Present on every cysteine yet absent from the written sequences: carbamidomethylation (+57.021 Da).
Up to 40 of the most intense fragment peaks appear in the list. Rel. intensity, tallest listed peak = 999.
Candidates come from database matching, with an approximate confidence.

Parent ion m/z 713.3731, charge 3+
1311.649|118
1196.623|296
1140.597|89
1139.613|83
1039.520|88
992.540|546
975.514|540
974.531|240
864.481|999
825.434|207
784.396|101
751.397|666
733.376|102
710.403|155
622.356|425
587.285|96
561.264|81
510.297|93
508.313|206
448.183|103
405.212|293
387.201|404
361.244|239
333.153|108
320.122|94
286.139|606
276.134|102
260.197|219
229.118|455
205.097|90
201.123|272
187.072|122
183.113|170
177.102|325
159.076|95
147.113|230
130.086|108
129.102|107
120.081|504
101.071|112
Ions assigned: immonium F at 120.081 | y1-H2O at 129.102 | y1-NH3 at 130.086 | y1 at 147.113 | a2 at 159.076 | b2 at 187.072 | y2 at 260.197 | y4 at 510.297 | y6 at 710.403 | y13^2 at 751.397 | b7 at 784.396 | y7 at 825.434 | y9 at 1039.520 | y10 at 1140.597
Proposed peptide: GELVTHFLTTDVDSLSYLK (confidence 0.95)
Theoretical neutral mass: 2137.0943 Da | Share of listed intensity explained: 28%

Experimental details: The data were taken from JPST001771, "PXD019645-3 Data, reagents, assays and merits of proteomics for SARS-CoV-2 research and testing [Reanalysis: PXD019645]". Conditions of this sample: material: cells. The digesting enzyme was trypsin. Recorded on Orbitrap Fusion Lumos.